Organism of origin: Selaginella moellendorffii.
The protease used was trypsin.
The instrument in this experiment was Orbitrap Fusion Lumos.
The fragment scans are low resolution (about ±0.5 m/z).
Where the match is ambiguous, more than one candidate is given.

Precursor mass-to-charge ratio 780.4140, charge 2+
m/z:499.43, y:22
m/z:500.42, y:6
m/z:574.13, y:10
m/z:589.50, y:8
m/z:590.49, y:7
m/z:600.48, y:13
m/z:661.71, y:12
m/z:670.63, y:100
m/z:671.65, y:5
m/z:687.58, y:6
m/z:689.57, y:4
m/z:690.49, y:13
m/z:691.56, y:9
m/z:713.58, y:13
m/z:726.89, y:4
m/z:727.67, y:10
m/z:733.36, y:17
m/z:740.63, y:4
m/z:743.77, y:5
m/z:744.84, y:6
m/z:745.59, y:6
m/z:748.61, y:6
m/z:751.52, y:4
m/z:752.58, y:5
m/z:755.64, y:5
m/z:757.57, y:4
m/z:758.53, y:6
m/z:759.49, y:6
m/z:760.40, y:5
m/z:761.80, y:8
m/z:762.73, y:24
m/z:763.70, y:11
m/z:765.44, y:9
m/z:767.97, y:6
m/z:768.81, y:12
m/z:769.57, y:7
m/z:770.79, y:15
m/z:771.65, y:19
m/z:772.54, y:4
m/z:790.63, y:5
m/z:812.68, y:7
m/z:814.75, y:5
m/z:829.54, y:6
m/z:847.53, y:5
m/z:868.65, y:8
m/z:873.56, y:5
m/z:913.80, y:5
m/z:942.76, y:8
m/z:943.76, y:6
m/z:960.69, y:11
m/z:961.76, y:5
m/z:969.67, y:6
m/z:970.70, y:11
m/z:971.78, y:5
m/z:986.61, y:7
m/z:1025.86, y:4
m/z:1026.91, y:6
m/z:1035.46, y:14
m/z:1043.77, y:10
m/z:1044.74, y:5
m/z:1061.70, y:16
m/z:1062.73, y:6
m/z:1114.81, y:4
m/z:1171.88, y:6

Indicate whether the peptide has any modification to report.
No, there is none to report.

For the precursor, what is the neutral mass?
A neutral mass of 1558.813 Da follows from (m/z − 1.00728) × 2.

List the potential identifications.
GYPAGGSGTVLTPINR
Conf.: 99%

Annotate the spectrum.
499.43: y4; 600.48: y5; 713.58: y6; 812.68: y7; 970.70: y9; 1114.81: y11; 670.63: y14²⁺; 847.53: b10; 960.69: b11; 1061.70: b12; 829.54: b10-H2O; 771.65: precursor-H2O²⁺; 500.42: y4 M+1; 961.76: b11 M+1; 971.78: y9 M+1; 1062.73: b12 M+1

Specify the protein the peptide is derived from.
Protein TIC 214 (ycf1, A0A482A2R6), residues 1047 to 1062 (not unique: other genes encoding it, 1).

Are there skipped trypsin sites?
Missed sites: 0.

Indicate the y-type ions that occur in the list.
y4, y5, y6, y7, y9, y11 and y14.